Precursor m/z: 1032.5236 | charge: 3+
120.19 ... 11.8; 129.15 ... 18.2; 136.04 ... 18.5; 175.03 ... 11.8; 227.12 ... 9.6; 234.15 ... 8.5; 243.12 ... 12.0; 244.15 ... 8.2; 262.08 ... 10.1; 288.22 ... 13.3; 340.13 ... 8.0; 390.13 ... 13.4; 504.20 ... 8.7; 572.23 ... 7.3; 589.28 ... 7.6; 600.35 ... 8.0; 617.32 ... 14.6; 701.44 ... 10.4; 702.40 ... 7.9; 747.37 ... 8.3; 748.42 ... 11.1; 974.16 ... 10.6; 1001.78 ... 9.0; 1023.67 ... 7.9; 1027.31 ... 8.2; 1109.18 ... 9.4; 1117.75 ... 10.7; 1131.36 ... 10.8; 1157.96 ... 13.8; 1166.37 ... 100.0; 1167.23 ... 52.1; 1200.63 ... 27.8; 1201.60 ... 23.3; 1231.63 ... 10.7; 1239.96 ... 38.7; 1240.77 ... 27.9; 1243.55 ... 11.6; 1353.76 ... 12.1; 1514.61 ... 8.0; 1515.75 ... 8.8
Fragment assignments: 175.03 -> y1; 288.22 -> y2; 748.42 -> y6; 1515.75 -> y13; 1239.96 -> y22^2+; 1353.76 -> y24^2+; 262.08 -> b2; 390.13 -> b3; 504.20 -> b4; 617.32 -> b5; 600.35 -> b5-NH3; 747.37 -> b6-NH3; 1200.63 -> b11-NH3; 234.15 -> a2; 1109.18 -> b20-H2O^2+ or y20-H2O^2+; 1166.37 -> y21^2+ or b21-NH3^2+; 120.19 -> F immonium
Plausible peptides:
1. NFQNIFPPSATLHLSNIPQN(+0.98)ITEDDLR | long shot
2. NFQNIFPPSATLHLSNIPQ(+0.98)NITEDDLR | long shot
3. NFQNIFPPSATLHLSN(+0.98)IPQNITEDDLR | long shot
4. NFQNIFPPSATLHLSNIPQNITEDDLR selected as M+1 | long shot
Precursor neutral mass: 3094.549 Da

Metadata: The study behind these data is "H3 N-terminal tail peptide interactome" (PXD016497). Source species: Xenopus laevis. Sample details: material: egg extract; extract: biotinylated H3.3 N-terminal tail peptide pull-down, streptavidin beads. Proteins were subjected to digestion with trypsin. Fragment spectra were generated by HCD and measured on Orbitrap Fusion. MS2 resolution: low (0.5 m/z tolerance).